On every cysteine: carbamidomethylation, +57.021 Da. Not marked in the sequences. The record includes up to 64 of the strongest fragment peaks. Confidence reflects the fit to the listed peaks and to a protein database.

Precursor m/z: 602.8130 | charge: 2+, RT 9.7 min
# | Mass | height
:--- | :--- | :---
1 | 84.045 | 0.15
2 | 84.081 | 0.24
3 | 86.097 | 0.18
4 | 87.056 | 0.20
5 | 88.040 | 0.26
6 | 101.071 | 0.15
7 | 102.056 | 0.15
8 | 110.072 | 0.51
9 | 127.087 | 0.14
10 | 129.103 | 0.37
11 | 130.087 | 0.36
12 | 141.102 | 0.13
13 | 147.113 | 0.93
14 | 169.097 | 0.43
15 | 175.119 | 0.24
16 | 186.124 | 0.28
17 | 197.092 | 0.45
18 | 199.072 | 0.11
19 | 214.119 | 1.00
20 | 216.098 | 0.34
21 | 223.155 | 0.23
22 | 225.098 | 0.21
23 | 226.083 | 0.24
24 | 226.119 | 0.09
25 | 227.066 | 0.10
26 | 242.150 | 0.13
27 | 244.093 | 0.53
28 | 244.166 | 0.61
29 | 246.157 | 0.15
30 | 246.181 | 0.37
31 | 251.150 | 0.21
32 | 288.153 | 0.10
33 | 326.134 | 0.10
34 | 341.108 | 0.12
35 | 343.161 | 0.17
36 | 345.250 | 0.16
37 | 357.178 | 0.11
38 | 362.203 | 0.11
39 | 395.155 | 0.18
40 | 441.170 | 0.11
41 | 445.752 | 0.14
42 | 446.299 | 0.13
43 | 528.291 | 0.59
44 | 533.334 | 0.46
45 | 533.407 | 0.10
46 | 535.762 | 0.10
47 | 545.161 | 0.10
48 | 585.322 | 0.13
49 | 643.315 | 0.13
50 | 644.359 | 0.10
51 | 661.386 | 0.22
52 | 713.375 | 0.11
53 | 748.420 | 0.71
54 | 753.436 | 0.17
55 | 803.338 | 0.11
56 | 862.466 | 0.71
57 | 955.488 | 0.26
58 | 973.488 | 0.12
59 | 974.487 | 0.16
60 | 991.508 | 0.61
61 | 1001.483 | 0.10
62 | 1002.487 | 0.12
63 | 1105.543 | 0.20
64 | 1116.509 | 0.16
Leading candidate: VNENSQSTVVK
Confidence: 0.99
Mods: none
Molecular formula: C49H85N15O20
Error: +1.6 ppm
Bonds covered: 10 of 10
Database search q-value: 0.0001
Neutral mass: 1203.611 Da
Stretches of unproven order: none
Fragment annotation: 84.045 [imm. E-H2O]; 84.081 [imm. K-NH3]; 87.056 [imm. N]; 101.071 [imm. Q]; 102.056 [imm. E]; 129.103 [y1-H2O]; 130.087 [y1-NH3]; 147.113 [y1]; 186.124 [a2]; 197.092 [b2-NH3]; 214.119 [b2]; 216.098 [internal SQ]; 226.083 [internal NE-H2O]; 244.093 [internal NE]; 246.181 [y2]; 288.153 [internal STV]; 326.134 [b3-NH3]; 343.161 [b3]; 345.250 [y3]; 446.299 [y4]; 533.334 [y5]; 644.359 [y6-NH3]; 661.386 [y6]; 748.420 [y7]; 862.466 [y8]; 973.488 [y9-H2O]; 974.487 [y9-NH3]; 991.508 [y9]; 1105.543 [y10]

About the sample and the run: Peptides were generated by digestion with trypsin. The fragmentation method was HCD.